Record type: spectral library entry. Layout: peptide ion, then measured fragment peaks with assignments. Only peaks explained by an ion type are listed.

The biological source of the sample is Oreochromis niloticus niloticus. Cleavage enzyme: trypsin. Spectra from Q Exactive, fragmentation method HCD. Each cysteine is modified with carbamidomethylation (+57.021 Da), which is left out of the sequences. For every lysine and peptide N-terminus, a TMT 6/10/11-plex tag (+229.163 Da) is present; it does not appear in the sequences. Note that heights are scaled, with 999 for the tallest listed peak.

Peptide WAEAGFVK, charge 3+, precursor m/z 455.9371
[
102.056=77 [immonium E]
120.081=999 [immonium F]
177.103=92 [int. GF-CO]
205.098=20 [int. GF]
219.149=46 [int. FV-CO]
230.171=287 [tag ion]
247.145=20 [int. FV]
376.277=717 [y1]
388.257=27 [a1]
416.250=92 [b1]
475.345=360 [y2]
487.288=132 [b2]
588.336=39 [a3]
616.331=208 [b3]
622.414=37 [y3]
659.375=26 [a4]
679.437=34 [y4]
687.369=94 [b4]
716.392=19 [a5]
744.390=248 [b5]
863.464=49 [a6]
891.455=28 [b6]
]
Est. probability: 99%